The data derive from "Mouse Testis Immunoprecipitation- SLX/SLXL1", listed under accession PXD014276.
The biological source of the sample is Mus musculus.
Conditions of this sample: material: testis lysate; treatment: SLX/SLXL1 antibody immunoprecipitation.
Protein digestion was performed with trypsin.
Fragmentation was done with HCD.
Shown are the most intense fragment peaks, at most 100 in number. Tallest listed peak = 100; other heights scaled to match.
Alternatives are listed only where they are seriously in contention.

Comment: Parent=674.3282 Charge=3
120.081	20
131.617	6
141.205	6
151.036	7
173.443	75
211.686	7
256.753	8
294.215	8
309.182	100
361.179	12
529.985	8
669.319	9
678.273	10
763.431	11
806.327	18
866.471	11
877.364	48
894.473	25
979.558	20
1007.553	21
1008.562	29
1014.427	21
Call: RQFLFAMLHAQDSDEGR, 0.90
PTMs: none
Monoisotopic mass: 2019.9585 Da
Error: +2.1 ppm
Share of listed intensity explained: 45%
Bond coverage: 7 of 16
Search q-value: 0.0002
From protein: X-linked retinitis pigmentosa GTPase regulator-interacting protein 1 (Rpgrip1, Q9EPQ2)
Species: Mus musculus
Observed mass: 2019.963 Da
Fragment ions: 120.081 is immonium F, 361.179 is y3, 678.273 is y6, 763.431 is b6, 806.327 is y7, 866.471 is a7, 877.364 is y8, 894.473 is b7, 979.558 is a8, 1007.553 is b8, 1014.427 is y9